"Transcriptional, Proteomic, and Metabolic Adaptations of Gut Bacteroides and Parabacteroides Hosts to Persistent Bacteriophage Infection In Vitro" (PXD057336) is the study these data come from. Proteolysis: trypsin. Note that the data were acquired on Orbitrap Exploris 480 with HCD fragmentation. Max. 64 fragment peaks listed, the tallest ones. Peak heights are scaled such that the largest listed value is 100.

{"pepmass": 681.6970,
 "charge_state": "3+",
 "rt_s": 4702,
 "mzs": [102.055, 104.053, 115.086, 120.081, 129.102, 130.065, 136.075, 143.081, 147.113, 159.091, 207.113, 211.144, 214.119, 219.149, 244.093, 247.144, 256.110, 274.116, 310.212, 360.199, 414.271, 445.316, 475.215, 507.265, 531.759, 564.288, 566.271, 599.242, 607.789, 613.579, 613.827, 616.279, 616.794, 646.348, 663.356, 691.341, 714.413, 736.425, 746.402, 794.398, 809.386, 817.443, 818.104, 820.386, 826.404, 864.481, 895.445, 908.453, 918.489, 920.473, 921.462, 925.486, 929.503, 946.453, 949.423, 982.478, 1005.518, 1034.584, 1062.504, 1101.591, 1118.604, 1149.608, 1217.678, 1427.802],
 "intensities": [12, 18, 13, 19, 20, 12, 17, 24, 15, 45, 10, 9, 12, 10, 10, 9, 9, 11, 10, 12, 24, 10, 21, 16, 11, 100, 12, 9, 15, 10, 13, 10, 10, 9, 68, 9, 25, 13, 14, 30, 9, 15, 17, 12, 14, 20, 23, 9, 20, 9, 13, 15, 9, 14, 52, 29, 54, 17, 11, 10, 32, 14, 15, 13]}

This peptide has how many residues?
19 residues long.

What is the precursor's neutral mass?
2042.069 Da; that is (m/z − 1.00728) times 3.

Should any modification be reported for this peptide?
None.

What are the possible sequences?
1. WSVNEPIVISTADADGLKK	99%

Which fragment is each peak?
- 147.113: y1 +K
- 445.316: y4 +GLK
- 746.402: y7 +DAD
- 817.443: y8 +A
- 918.489: y9 +T
- 1005.518: y10 +S
- 1118.604: y11 +I
- 1217.678: y12 +V
- 1427.802: y14 +PI
- 714.413: y14 2+
- 274.116: b2 +WS
- 616.279: b5 +VNE
- 826.404: b7 +PI
- 925.486: b8 +V
- 129.102: y1-H2O
- 1101.591: y11-NH3
- 920.473: y18-NH3 2+
- 256.110: b2-H2O
- 599.242: b5-NH3
- 809.386: b7-NH3
- 908.453: b8-NH3
- 244.093: ADG internal
- 310.212: PIV internal
- 102.055: imm E
- 159.091: imm W
Probable second peptide in the scan: YADKNVEEISTMVGFANR/3 at m/z 682.00, with y3 360.199, y4 507.265, y5 564.288, y6 663.356, b6 691.341, y7 794.398, b7 820.386, y8 895.445, b8 949.423, y9 982.478, b9 1062.504